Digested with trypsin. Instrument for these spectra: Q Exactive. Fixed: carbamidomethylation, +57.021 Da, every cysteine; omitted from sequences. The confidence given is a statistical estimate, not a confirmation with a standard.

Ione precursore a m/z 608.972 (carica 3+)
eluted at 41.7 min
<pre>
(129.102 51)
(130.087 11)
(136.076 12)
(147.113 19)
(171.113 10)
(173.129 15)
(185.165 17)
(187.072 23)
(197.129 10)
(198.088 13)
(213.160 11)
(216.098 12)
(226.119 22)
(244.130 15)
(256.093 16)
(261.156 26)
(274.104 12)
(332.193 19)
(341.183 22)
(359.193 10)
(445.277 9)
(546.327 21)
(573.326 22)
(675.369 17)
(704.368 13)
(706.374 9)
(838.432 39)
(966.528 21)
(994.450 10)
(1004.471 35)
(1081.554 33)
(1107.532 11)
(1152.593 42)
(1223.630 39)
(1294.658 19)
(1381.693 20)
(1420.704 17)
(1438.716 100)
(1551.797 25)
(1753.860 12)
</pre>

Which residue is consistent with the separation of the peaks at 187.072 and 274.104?
The distance between the peaks is 87.032, which fits the residue mass of serine (S), 87.032.

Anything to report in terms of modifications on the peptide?
Yes, it bears deamidation on N2.

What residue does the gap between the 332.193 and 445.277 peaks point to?
The separation is 113.084, consistent with leucine or isoleucine (L/I) at residue mass 113.084.

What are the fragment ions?
y1 +K at 147.11, y2 +N at 261.16, y3 +A at 332.19, y4 +L at 445.28, y5 +T at 546.33, y6 +E at 675.37, y7 +Y at 838.43, y8 +K at 966.53, y9 +D at 1081.55, y10 +A at 1152.59, y11 +A at 1223.63, y12 +A at 1294.66, y13 +S at 1381.69, y14 +G at 1438.72, y15 +L at 1551.80, y17 +N[Deamidated]S at 1753.86, b2 +AN[Deamidated] at 187.07, b3 +S at 274.10, y1-18 at 129.10, y1-17 at 130.09, y2-17 at 244.13, y14-18 at 1420.70, b3-18 at 256.09, int LG at 171.11, int GSA-18 at 198.09, int GSA at 216.10, Imm-Y at 136.08

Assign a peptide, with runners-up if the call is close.
* AN[Deamidated]SLGSAAADKYETLANK (prob. 98%)

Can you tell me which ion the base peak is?
m/z 1438.716 is due to y14, that is, the last 14 residues (GSAAADKYETLANK), charge 1+.

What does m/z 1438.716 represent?
m/z 1438.716 represents y14, namely the last 14 residues (GSAAADKYETLANK), charge 1+.

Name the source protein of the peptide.
Treponemal membrane protein A (tmpA, P29721, Treponema phagedenis), residues 93 to 110 (other genes whose proteins hold it: 1).